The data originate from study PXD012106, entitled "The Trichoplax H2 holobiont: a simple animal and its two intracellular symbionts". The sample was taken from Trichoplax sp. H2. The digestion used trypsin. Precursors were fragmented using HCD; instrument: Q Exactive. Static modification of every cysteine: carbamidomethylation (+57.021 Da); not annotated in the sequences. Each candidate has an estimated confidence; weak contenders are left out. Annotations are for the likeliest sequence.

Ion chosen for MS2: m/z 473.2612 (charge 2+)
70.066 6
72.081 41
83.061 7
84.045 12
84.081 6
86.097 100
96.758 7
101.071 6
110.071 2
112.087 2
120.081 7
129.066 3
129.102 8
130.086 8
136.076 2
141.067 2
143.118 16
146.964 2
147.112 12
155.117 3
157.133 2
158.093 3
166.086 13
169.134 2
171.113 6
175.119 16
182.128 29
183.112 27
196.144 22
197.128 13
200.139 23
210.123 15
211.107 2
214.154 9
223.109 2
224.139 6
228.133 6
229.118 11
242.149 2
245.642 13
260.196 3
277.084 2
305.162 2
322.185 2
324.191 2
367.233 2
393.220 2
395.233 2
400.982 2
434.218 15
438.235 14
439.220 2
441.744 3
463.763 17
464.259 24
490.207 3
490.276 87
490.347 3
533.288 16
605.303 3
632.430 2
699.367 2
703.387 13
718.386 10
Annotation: y1 +R (175.119) | y2 +F (322.185) | y3 +A (393.220) | y4 +P (490.276) | y4^2 (245.642) | y5 +D (605.303) | y6 +L (718.386) | b2 +QV (228.133) | y1-NH3 (158.093) | y2-NH3 (305.162) | b2-H2O (210.123) | b2-NH3 (211.107) | b3-NH3 (324.191) | b4-H2O (438.235) | b4-NH3 (439.220) | a1 (101.071) | a2 (200.139) | p-H2O^2 (464.259) | internal LD (229.118) | P immonium (70.066) | V immonium (72.081) | Q-NH3 immonium (84.045) | L/I immonium (86.097) | R-NH3 immonium (112.087) | F immonium (120.081)
Proposed peptide: QVLDPAFR (0.99)
Formula: C43H68N12O12; Matched intensity: 58%; Bonds covered: 6 of 7; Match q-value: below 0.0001; Observed mass: 944.508 Da; Order not shown by the fragments: Q1-V2